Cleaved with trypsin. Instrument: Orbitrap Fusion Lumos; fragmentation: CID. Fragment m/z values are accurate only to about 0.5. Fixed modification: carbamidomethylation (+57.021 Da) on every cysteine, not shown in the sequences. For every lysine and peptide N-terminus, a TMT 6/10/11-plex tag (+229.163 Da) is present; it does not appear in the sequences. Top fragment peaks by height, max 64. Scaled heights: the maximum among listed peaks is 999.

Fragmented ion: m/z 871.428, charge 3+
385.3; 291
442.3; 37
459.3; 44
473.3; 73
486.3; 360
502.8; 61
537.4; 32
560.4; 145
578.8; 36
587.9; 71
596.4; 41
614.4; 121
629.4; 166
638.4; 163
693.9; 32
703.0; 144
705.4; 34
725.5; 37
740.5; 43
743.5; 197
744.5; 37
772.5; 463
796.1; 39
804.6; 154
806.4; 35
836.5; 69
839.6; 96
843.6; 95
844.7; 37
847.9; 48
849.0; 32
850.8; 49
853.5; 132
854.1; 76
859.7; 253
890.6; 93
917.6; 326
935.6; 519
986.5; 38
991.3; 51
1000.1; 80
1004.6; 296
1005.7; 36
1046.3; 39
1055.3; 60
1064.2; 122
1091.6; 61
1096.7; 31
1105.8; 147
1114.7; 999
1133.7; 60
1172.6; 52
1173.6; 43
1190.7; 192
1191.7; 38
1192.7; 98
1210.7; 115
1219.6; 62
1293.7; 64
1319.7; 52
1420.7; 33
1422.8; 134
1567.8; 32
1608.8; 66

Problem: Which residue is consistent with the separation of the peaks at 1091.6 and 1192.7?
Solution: gap=101.1; residue=threonine (T); residue mass=101.0

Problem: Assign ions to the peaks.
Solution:
y3+: 385.3
y4+: 486.3
y5+: 614.4
y6+: 743.5
y7+: 890.6
y9+: 1133.7
y10+: 1190.7
y11+: 1319.7
y12+: 1420.7
b3+: 473.3
b4+: 560.4
b6+: 804.6
b7+: 917.6
b9+: 1091.6
b10+: 1192.7
b11+: 1293.7
b12+: 1422.8
b13++: 740.5
b16++: 935.6
b17++: 1000.1
b18++: 1064.2
b19++: 1114.7
b21++: 1219.6
y6-H2O+: 725.5
y10-H2O+: 1172.6
y15-H2O++: 839.6
b11-H2O++: 638.4
b12-H2O++: 703.0
b18-H2O++: 1055.3
b19-H2O++: 1105.8
b21-H2O++: 1210.7
a5+: 629.4
y8+ or b8+: 1004.6
y6+ isotope: 744.5
y10+ isotope: 1191.7

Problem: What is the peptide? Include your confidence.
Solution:
1. DGASPFISSTTEGENFEQTPLR (very high, 99%)